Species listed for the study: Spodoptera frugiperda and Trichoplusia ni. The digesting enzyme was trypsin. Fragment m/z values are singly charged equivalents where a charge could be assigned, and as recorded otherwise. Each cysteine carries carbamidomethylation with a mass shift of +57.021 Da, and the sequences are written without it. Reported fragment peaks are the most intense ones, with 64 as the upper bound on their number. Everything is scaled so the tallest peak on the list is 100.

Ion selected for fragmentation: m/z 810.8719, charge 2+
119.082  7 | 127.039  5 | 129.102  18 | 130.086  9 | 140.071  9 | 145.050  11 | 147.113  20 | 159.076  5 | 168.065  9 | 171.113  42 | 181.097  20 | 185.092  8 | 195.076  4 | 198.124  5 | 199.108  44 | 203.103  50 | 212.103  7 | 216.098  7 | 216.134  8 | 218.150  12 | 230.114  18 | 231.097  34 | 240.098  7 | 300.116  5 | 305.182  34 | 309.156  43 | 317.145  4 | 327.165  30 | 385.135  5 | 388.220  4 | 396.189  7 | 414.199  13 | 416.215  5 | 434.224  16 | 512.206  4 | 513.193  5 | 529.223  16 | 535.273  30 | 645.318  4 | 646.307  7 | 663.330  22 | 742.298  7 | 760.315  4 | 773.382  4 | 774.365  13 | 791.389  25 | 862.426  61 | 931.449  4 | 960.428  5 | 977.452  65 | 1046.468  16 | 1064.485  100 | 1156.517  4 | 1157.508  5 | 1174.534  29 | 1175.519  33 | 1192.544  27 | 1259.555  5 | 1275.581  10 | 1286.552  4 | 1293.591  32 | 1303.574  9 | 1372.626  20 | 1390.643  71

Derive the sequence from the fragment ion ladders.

Precursor neutral mass is 1619.729 Da (m/z 810.8719, charge state 2+).

Reading the y ions from the C-terminus, with water plus a proton (19.018) as the start:
y1 147.113: +128.095 = K
y2 218.150: +71.037 = A
y3 305.182: +87.032 = S
y4 434.224: +129.042 = E
y5 535.273: +101.049 = T
y6 663.330: +128.057 = Q
y7 791.389: +128.059 = Q
y8 862.426: +71.037 = A
y9 977.452: +115.026 = perhaps D
y10 1064.485: +87.033 = S
y11 1192.544: +128.059 = Q
y12 1293.591: +101.047 = T
y13 1390.643: +97.052 = P
Spacing between the final y ion and MH+: 230.09 = a gap consistent with E + T, or M + V

The steps fix [230.09]PTQS[115.026]AQQTESAK, where a mass stands for residues that they leave open.

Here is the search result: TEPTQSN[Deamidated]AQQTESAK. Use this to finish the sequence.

230.09 Da is TE, whose residues add up to 230.090.
115.026 Da is N[Deamidated], whose residues add up to 115.027.
Total: 1619.727 Da calculated, 1619.729 Da from the precursor.

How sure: secure
Fragment annotation: 147.113 = y1, 218.150 = y2, 305.182 = y3, 434.224 = y4, 535.273 = y5, 663.330 = y6, 791.389 = y7, 862.426 = y8, 977.452 = y9, 1064.485 = y10, 1192.544 = y11, 1293.591 = y12, 1390.643 = y13, 231.097 = b2, 129.102 = y1-H2O, 130.086 = y1-NH3, 416.215 = y4-H2O, 645.318 = y6-H2O, 646.307 = y6-NH3, 773.382 = y7-H2O, 774.365 = y7-NH3, 960.428 = y9-NH3, 1046.468 = y10-H2O, 1174.534 = y11-H2O, 1175.519 = y11-NH3, 1275.581 = y12-H2O, 1372.626 = y13-H2O, 203.103 = a2, 159.076 = int SA, 171.113 = int PT-CO, 181.097 = int PT-H2O, 199.108 = int PT, 212.103 = int TQ-H2O, 216.098 = int QS, 230.114 = int TQ, 309.156 = int PTQ-H2O, 317.145 = int TQS, 327.165 = int PTQ, 414.199 = int PTQS, 529.223 = int PTQSN[Deamidated]